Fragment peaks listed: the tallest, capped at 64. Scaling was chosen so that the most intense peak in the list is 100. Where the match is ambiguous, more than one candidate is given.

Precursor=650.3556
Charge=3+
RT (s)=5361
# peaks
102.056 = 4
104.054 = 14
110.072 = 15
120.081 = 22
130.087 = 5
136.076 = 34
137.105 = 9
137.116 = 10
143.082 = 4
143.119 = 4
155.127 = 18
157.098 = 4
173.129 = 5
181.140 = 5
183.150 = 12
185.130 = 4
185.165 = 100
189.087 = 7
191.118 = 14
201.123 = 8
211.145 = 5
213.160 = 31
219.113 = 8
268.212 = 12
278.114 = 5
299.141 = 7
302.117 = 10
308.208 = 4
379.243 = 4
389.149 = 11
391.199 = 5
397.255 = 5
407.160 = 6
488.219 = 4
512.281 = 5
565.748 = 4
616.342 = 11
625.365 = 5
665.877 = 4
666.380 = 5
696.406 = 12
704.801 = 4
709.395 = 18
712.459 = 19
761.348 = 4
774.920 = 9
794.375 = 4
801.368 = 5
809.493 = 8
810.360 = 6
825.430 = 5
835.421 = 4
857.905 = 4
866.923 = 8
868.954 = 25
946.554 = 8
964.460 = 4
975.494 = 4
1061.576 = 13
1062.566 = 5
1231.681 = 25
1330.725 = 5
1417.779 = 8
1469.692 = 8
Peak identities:
155.13 → y1
268.21 → y2
397.26 → y3
512.28 → y4
625.37 → y5
696.41 → y6
809.49 → y7
946.55 → y8
1061.58 → y9
1231.68 → y11
616.34 → y11²⁺
665.88 → y12²⁺
1417.78 → y13
709.40 → y13²⁺
774.92 → y14²⁺
825.43 → y15²⁺
868.95 → y16²⁺
213.16 → b2
137.12 → y1-H2O
379.24 → y3-H2O
185.17 → a2
157.10 → int(VG)
173.13 → int(IS-CO)
185.13 → int(LA)
189.09 → int(ST)
201.12 → int(IS)
407.16 → int(STMS)
102.06 → E immonium
104.05 → M immonium
110.07 → H immonium
666.38 → y12²⁺ isotope
Likeliest peptide: VISTMSVGIDHLALDEIK(+8.01) (prob. 0.99)
Chemical formula: C79[13C]6H145N19[15N]2O28S
Monoisotopic mass: 1948.0431 Da
Backbone bonds with an ion: 15 of 17
Protein match: Glyoxylate reductase/hydroxypyruvate reductase (GRHPR, Q9UBQ7)
Precursor neutral mass: 1948.045 Da

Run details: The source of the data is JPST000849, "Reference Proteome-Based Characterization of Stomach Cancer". Origin (species): Homo sapiens. The sample was digested using trypsin. Acquisition details: instrument Q Exactive, fragmentation HCD.